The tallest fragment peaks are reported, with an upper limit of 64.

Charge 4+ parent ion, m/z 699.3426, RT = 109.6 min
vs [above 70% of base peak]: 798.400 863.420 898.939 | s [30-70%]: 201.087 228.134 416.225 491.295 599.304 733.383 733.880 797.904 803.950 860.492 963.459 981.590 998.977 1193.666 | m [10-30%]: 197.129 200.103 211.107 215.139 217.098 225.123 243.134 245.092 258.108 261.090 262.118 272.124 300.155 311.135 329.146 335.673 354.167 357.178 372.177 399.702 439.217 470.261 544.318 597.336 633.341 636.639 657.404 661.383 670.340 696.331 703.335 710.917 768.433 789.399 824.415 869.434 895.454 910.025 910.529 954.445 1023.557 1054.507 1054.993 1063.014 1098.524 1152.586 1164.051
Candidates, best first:
  VQELEAQAEAMEAELEKAKEQYEK (high, 99%)
Precursor error: +1.2 ppm; Source protein: Tropomyosin (NEMVEDRAFT_v1g237239, Q6S5G5); Taxon: Nematostella vectensis; Measured neutral mass: 2793.341 Da
Peaks accounted for:
- internal AQ, 200.103
- internal EA, 201.087
- b2-NH3, 211.107
- internal EL-CO, 215.139
- internal EL-H2O, 225.123
- b2, 228.134
- internal EL, 243.134
- internal QE, 258.108
- internal ME, 261.090
- internal AEA, 272.124
- internal EAQ-H2O, 311.135
- internal EAQ, 329.146
- internal ELE-H2O, 354.167
- b3, 357.178
- internal ELE, 372.177
- y3, 439.217
- b4, 470.261
- b5, 599.304
- y10^2, 633.341
- b6, 670.340
- y5, 696.331
- y12^2, 733.383
- y12^2+i, 733.880
- y13-NH3^2, 789.399
- y13^2, 797.904
- b7, 798.400
- y6, 824.415
- y14^2, 863.420
- b8, 869.434
- y7, 895.454
- y15^2, 898.939
- y16-H2O^2, 954.445
- y16^2, 963.459
- y17^2, 998.977
- y8, 1023.557
- y18-NH3^2, 1054.507
- y18^2, 1063.014
- y19^2, 1098.524
- y9, 1152.586
Probably co-isolated: FNDGDTISHDIADTTAVLADVKPDPQVLKPGSR [z=5] - b2 262.118, y4 416.225, y5 544.318, y6 657.404, y9 981.590, y11 1193.666

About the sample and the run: The sample was prepared from Nematostella vectensis. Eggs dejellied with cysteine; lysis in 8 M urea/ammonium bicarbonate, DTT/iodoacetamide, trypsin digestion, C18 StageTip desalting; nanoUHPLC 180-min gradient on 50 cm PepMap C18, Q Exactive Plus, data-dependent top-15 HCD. Enzyme used for proteolysis: trypsin. Ions fragmented via HCD.